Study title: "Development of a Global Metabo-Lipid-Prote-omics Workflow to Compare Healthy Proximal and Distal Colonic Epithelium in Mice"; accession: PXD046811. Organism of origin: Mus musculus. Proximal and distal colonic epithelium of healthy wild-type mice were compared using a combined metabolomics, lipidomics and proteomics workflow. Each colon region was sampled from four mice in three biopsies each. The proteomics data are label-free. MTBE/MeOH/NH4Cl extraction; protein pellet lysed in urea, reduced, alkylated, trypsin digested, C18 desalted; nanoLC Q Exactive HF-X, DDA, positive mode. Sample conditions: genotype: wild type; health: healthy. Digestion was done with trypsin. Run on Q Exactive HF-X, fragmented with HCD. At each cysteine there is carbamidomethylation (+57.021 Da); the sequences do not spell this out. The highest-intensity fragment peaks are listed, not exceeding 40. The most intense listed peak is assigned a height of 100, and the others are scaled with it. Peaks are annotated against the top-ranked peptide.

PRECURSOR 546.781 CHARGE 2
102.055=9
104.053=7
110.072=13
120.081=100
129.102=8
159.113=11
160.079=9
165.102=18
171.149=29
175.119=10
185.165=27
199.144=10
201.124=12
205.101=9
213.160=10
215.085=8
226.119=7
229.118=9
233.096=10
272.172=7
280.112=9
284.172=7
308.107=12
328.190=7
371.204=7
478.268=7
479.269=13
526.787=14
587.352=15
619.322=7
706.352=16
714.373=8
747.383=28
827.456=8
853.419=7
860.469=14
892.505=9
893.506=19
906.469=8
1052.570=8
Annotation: [(175.119, "y1"), (587.352, "y5"), (747.383, "y6"), (860.469, "y7"), (233.096, "b2"), (215.085, "b2-H2O"), (205.101, "a2"), (102.055, "Imm-E"), (104.053, "Imm-M")]
Best candidate: MTICGILER
Confidence: 0.99
Other candidates: none
PTMs: only the fixed ones | Chemical formula: C45H81N13O14S2 | Monoisotopic mass: 1091.5467 Da | Share of listed intensity explained: 20% | Cleavages seen: 4 of 8 | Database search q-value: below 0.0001 | Source protein: Exopolyphosphatase PRUNE1 (Prune1, Q8BIW1) | Organism: Mus musculus | Observed mass: 1091.547 Da
Likely interfering peptide: FCFSNEFSTFSHK (3+), giving y2 284.172, b2 308.107, y3 371.204, y5 619.322, y6 706.352, y7 853.419